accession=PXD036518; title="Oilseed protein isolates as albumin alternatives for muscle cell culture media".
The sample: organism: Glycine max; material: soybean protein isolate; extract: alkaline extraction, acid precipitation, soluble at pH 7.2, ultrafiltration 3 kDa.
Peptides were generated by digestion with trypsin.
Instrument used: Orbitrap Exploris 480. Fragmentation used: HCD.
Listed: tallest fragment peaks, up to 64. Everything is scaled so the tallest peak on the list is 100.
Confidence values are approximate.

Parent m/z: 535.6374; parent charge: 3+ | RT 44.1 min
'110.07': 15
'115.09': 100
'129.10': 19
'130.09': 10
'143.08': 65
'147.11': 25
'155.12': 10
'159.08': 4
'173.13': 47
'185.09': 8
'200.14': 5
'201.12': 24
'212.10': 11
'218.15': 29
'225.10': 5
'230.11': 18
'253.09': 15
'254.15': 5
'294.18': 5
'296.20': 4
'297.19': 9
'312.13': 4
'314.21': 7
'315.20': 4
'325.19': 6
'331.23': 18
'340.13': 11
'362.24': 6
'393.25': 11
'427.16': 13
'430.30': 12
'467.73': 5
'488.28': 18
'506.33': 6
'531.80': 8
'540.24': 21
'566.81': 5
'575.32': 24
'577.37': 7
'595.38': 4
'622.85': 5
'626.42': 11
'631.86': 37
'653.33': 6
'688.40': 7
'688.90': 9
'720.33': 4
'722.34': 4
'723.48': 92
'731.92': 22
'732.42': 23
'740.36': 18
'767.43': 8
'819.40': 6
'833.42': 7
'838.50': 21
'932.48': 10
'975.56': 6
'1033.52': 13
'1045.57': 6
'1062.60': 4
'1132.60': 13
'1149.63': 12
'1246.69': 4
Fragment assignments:
y1 +K: 147.11
y2 +A: 218.15
y3 +L: 331.23
y4 +V: 430.30
y6 +PV: 626.42
y7 +P: 723.48
y7^2: 362.24
y8 +D: 838.50
y9 +H: 975.56
y9^2: 488.28
y10 +S: 1062.60
y10^2: 531.80
y11 +S: 1149.63
y11^2: 575.32
y12^2 +L: 631.86
y13^2 +I: 688.40
y14^2 +S: 731.92
y15^2 +A: 767.43
b2 +AA: 143.08
b3 +S: 230.11
y1-H2O: 129.10
y1-NH3: 130.09
y2-H2O: 200.14
y2-NH3: 201.12
y3-NH3: 314.21
y10-NH3: 1045.57
y11-NH3: 1132.60
y11-NH3^2: 566.81
y12-H2O^2: 622.85
b3-H2O: 212.10
b4-H2O: 325.19
a2: 115.09
int. AS: 159.08
int. SH: 225.10
int. HD: 253.09
int. PPV: 294.18
int. PVV: 296.20
int. SSH: 312.13
int. SHD: 340.13
int. PPVV: 393.25
int. SSHD: 427.16
int. PPVVL: 506.33
int. PPVVLA: 577.37
imm. H: 110.07
y13^2+i: 688.90
y14^2+i: 732.42
Call: AASILSSHDPPVVLAK
Posterior probability: 99%
Other possibilities: -
Modifications: none; Molecular formula: C72H121N19O22; Precursor mass error: -1.9 ppm; Intensity explained: 81%; Cleavages seen: 14 of 15; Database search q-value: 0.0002; Precursor neutral mass: 1603.890 Da